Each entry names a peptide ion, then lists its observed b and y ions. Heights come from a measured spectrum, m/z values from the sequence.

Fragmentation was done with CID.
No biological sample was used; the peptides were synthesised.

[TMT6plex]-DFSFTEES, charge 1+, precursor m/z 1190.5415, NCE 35
345.197 11 b1
465.183 14 y4
492.266 27 b2
579.298 46 b3
726.366 54 b4
827.414 58 b5
956.456 97 b6
1085.499 100 b7

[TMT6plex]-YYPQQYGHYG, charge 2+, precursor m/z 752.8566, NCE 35
376.162 6 y3
393.234 5 b1
433.183 4 y4
556.297 16 b2
596.246 7 y5
633.809 100 b8 2+
653.350 3 b3
715.341 76 b9 2+
724.305 4 y6
781.408 7 b4
909.467 19 b5
949.416 9 y8
1072.530 18 b6
1112.480 4 y9
1129.552 31 b7
1266.610 2 b8

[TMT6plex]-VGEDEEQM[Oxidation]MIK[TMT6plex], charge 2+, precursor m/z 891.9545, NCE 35
376.276 75 y1
630.330 100 b4
759.372 25 b5
1153.579 50 y7
1407.633 50 b10

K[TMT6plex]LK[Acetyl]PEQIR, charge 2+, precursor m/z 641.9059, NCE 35
288.203 8 y2
321.682 3 y5 2+
369.757 2 b4 2+
406.735 1 y6 2+
416.262 100 y3
434.279 2 b5 2+
463.277 2 y7 2+
471.349 43 b2
498.308 15 b6 2+
545.304 5 y4
554.850 14 b7 2+
812.462 26 y6
867.550 53 b5
925.547 6 y7
995.609 20 b6
1108.693 32 b7